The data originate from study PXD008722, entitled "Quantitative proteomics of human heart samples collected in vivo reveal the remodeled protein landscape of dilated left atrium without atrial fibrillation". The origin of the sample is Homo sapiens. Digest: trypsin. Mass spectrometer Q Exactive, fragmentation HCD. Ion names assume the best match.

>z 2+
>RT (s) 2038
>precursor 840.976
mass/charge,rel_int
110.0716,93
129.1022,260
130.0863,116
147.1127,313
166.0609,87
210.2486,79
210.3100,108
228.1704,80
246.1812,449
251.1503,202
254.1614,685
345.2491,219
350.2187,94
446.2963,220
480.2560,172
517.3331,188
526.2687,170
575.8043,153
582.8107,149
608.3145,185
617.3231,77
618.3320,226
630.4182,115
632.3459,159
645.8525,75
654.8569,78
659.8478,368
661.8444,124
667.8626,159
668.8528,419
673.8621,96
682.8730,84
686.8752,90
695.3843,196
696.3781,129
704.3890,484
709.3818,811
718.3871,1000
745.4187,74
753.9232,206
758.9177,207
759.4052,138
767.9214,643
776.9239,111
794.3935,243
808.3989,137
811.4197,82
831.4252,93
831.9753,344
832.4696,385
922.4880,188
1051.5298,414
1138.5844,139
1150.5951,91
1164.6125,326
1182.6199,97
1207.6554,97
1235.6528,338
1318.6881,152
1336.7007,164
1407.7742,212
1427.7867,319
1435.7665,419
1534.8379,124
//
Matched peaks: 129.1022 (y1-H2O); 130.0863 (y1-NH3); 147.1127 (y1); 228.1704 (y2-H2O); 246.1812 (y2); 254.1614 (b2); 345.2491 (y3); 446.2963 (y4); 480.2560 (b4); 517.3331 (y5); 526.2687 (b8 2+); 582.8107 (b9 2+); 608.3145 (b5); 618.3320 (b10 2+); 630.4182 (y6); 659.8478 (b11-H2O 2+); 668.8528 (b11 2+); 709.3818 (b12-H2O 2+); 718.3871 (b12 2+); 758.9177 (b13-H2O 2+); 759.4052 (b13-NH3 2+); 767.9214 (b13 2+); 794.3935 (b6); 831.9753 (precursor-H2O 2+); 832.4696 (precursor-H2O 2+ 13C); 922.4880 (b7); 1051.5298 (b8); 1164.6125 (b9); 1207.6554 (a10); 1235.6528 (b10); 1318.6881 (b11-H2O); 1336.7007 (b11); 1407.7742 (a12); 1427.7867 (y12); 1435.7665 (b12); 1534.8379 (b13)
Interpretation: PRPEQWKEIATVVK
Confidence in the match: secure
Modifications: none
Chemical formula: C77H125N21O21
Calculated monoisotopic mass: 1679.9359 Da
Matched intensity: 75%
Bonds covered: 11 of 13
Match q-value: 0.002
Protein match: Aspartate aminotransferase, mitochondrial (GOT2, P00505)
Location: 221-234
Measured neutral mass: 1679.937 Da
Specificity: one end was not made by the enzyme
Residues whose order the peaks leave open: P1-R2, P3-E4